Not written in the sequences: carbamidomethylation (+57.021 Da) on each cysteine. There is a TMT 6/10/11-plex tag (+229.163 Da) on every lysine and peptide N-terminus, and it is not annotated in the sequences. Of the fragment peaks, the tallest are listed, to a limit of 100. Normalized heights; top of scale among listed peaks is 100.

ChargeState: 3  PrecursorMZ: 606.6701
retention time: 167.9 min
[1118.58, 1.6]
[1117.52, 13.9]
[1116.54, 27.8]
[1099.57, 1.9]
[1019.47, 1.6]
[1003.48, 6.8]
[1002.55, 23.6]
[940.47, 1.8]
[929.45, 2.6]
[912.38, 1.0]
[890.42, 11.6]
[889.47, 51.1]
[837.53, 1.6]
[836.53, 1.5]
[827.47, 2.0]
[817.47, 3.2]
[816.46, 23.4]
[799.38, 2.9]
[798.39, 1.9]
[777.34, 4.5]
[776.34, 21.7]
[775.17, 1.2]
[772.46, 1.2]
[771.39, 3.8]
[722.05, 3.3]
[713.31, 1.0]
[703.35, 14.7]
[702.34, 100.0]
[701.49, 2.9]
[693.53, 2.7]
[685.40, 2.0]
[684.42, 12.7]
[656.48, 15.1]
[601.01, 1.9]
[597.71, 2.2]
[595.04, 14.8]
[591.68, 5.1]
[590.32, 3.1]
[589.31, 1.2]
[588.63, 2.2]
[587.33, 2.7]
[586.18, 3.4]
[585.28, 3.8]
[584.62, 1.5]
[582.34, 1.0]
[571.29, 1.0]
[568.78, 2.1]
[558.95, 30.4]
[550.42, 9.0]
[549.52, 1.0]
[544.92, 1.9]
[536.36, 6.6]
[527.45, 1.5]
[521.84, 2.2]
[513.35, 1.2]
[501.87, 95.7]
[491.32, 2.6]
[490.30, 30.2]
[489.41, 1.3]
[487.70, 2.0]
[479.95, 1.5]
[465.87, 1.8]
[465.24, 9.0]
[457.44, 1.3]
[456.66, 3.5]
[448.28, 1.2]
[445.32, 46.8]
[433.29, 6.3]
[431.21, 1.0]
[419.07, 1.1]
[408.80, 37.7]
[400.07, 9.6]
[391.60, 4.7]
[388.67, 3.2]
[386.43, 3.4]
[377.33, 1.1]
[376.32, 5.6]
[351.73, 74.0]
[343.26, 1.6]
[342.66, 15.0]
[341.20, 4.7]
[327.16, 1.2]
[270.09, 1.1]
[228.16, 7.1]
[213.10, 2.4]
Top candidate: SSWWIINPDGGK
Confidence: confident
Molecular formula: C79[13C]8H130N18[15N]2O22
Calculated mass: 1816.9878 Da
Protein: Forkhead box protein O3 (FOXO3, O43524)
Annotated peaks:
351.73	y(5) 2+
408.80	y(6) 2+
433.29	y(2)
445.32	b(5) 2+
465.24	y(7) 2+
490.30	y(3)
491.32	y(3) isotope
501.87	b(6) 2+
521.84	y(8) 2+
558.95	b(7) 2+
590.32	b(3)
684.42	y(5)-H2O or b(10)-H2O 2+
693.53	b(10) 2+
702.34	y(5)
703.35	y(5) isotope
722.05	b(11) 2+
776.34	b(4)
777.34	b(4) isotope
799.38	y(6)-NH3
816.46	y(6)
817.47	y(6) isotope
889.47	b(5)
890.42	b(5) isotope
929.45	y(7)
1002.55	b(6)
1003.48	b(6) isotope
1116.54	b(7)
1117.52	b(7) isotope

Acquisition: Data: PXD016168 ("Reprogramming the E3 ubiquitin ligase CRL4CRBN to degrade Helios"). The material is from Homo sapiens. Experimental condition: run type: fraction series; strain: Jurkat; material: cells; health: T-cell acute lymphoblastic leukemia cell line; time: 4 hours; tmt channels: vehicle (DMSO) x3, ALV1 1 µM, ALV2 1 µM; fraction: 1. Digestion enzyme: trypsin. Instrument and fragmentation method: Orbitrap Fusion Lumos, CID. Low-resolution MS/MS; allow 0.5 m/z on fragment masses.